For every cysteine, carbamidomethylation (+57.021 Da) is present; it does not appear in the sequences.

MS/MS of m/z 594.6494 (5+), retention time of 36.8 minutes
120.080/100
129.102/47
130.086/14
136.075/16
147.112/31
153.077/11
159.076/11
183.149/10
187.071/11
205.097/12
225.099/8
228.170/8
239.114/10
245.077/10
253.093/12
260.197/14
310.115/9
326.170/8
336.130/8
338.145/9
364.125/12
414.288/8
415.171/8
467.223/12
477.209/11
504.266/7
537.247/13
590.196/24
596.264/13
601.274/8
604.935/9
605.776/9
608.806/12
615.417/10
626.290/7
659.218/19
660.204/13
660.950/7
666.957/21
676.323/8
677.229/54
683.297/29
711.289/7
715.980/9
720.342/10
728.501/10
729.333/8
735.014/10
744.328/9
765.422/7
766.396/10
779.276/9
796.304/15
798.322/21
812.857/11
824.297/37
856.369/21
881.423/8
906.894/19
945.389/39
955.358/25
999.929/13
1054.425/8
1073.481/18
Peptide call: (+43.01)-CRDDSFFGETSHNYHKFDSEYER
Match confidence: firm
Modified residues: carbamylation on the N-terminus
Molecular formula: C127H173N37O45S
Theoretical neutral mass: 2968.2107 Da
Share of listed intensity explained: 59%
Bond coverage: 15 of 22
Precursor neutral mass: 2968.211 Da
Residues whose order the peaks leave open: C1-D4, G8-E9, N13-Y14, Y21-R23
Fragment ions: 120.080 (imm. F), 136.075 (imm. Y), 159.076 (GE-CO internal), 187.071 (GE internal), 205.097 (FG internal), 225.099 (SH internal), 415.171 (HNY internal), 467.223 (y3), 537.247 (y8(2+)), 590.196 (b4), 596.264 (y4), 604.935 (y14(3+)), 605.776 (y9(2+)), 659.218 (b5-H2O), 660.204 (b5-NH3), 666.957 (y16(3+)), 677.229 (b5), 683.297 (y5), 715.980 (y17(3+)), 744.328 (y11(2+)), 796.304 (a6), 798.322 (y6), 812.857 (y12(2+)), 824.297 (b6), 856.369 (y13(2+)), 906.894 (y14(2+)), 945.389 (y7), 999.929 (y16(2+)), 1073.481 (y8)

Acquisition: The sample was prepared from Homo sapiens. Experimental condition: clinical group: histologically normal; time: fetal; material: testis; extract: basic reversed-phase peptide fractionation; method: basic reversed-phase fractionation, LTQ Orbitrap Elite; fraction: 26. Protease for the digest: trypsin. Fragmentation by HCD.